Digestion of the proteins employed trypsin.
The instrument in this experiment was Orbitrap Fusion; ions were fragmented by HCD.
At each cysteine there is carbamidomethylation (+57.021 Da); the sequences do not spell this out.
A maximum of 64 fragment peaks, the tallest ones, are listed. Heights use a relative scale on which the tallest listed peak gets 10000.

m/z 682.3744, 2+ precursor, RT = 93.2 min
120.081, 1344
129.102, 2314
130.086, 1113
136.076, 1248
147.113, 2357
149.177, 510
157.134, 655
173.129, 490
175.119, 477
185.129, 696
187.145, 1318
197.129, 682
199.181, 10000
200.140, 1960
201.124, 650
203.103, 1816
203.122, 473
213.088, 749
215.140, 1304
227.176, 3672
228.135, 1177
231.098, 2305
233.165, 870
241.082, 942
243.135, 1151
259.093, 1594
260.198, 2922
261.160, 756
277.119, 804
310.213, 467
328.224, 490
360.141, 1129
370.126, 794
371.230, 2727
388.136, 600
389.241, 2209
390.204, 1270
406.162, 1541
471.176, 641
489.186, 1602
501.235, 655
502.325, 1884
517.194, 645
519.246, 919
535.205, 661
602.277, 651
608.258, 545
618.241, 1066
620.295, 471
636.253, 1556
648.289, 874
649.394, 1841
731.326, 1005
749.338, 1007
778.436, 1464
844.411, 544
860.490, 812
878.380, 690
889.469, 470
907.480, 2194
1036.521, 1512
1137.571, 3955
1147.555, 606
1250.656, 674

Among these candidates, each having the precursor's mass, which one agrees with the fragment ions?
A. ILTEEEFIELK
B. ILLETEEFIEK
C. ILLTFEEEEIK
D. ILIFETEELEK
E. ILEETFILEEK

A, sequence ILTEEEFIELK. Totals of matched b and y ions: 12 for A, 5 for B, 6 for C, 5 for D and 5 for E.

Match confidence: very strong
Fragment ions: 120.08 [imm F], 129.10 [y_1-H2O], 130.09 [y_1-NH3], 147.11 [y_1], 187.15 [LT-CO internal], 197.13 [LT-H2O internal], 199.18 [a_2], 203.10 [TE-CO internal], 213.09 [TE-H2O internal], 215.14 [LT internal], 227.18 [b_2], 231.10 [TE internal], 233.17 [FI-CO internal], 241.08 [EE-H2O internal], 243.14 [IE internal], 259.09 [EE internal], 260.20 [y_2], 261.16 [FI internal], 277.12 [EF internal], 310.21 [b_3-H2O], 328.22 [b_3], 360.14 [TEE internal], 370.13 [EEE-H2O internal], 371.23 [y_3-H2O], 388.14 [EEE internal], 389.24 [y_3], 390.20 [EFI internal], 406.16 [EEF internal], 489.19 [TEEE internal], 502.33 [y_4], 519.25 [EEFI internal], 535.21 [EEEF internal], 649.39 [y_5], 778.44 [y_6], 844.41 [b_7-H2O], 889.47 [y_7-H2O], 907.48 [y_7], 1036.52 [y_8], 1137.57 [y_9], 1250.66 [y_10]